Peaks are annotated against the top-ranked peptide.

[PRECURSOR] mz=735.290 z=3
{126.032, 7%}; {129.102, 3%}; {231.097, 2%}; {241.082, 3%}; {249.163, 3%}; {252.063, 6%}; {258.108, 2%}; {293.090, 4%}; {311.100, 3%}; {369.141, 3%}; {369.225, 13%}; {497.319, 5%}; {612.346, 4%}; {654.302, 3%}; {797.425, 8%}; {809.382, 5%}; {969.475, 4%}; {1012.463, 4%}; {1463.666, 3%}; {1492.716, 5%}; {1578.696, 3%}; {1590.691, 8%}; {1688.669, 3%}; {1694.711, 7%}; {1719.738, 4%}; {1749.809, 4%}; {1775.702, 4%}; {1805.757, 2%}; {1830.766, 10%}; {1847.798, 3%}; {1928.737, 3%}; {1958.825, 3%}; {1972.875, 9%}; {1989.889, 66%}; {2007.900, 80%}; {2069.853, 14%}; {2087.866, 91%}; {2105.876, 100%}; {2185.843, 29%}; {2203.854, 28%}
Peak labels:
369.225: y3
497.319: y4
249.163: y4^2
612.346: y5
797.425: y7
969.475: y9
1688.669: y15
1590.691: y15-H3PO4
1719.738: y16-H3PO4
1847.798: y17-H3PO4
1928.737: y17-NH3
241.082: b2-H2O
369.141: b3-H2O
231.097: a2
2203.854: p
Best hit: EEQEGKGT[+79.9663]ES[+79.9663]GDNADKPPR
ID confidence: high
Intensity explained: 17% | Bond coverage: 6 of 18 | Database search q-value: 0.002 | From protein: CSD domain-containing protein (A0A913XFC3) | Location: 136-154 | Species: Exaiptasia diaphana | Residues the ladder does not order: E1-E4, G5-S10, G11-D12, N13-A14, P17-R19

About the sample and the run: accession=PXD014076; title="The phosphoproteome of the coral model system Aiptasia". The sample analysed here came from Exaiptasia diaphana. Sample details: material: whole anemones; extract: TiO2 phosphopeptide enrichment after high pH fractionation. Proteins were cut into peptides with trypsin. Peaks come from MaxQuant's processed lists, in which most multiply charged fragments are given as 1+.